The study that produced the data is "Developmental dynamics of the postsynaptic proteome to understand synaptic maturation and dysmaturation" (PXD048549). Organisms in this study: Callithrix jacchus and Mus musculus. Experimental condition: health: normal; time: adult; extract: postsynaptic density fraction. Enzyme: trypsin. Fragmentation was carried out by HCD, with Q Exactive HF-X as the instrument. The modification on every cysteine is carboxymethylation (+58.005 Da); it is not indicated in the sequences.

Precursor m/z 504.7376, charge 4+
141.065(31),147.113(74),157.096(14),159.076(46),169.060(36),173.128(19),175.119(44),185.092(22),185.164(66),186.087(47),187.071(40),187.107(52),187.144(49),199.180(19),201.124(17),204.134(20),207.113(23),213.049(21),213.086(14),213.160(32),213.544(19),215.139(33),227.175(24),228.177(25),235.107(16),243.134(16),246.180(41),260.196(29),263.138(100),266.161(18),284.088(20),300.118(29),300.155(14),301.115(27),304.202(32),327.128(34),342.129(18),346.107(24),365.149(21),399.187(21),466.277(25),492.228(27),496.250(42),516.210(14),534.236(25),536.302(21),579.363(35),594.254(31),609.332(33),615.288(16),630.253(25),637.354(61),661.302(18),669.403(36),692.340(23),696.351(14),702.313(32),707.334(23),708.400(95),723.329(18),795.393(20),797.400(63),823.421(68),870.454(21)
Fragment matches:
mz,ion
147.113,y1 +K
204.134,y2 +G
365.149,y3 +C
594.254,y6 +GTA
707.334,y7 +L
661.302,y13++
159.076,b2 +TG
534.236,b10++
187.107,y2-NH3
141.065,b2-H2O
Suggested sequence: TGVHHYSGNNIELGTACGK
Assignment confidence: 90%
PTMs: only the fixed ones | Elemental formula: C84H130N26O30S | Explained intensity: 17% | Backbone bonds with an ion: 8 of 18 | Order not shown by the fragments: T1-G2, V3-Y6, S7-N10, I11-E12, G14-A16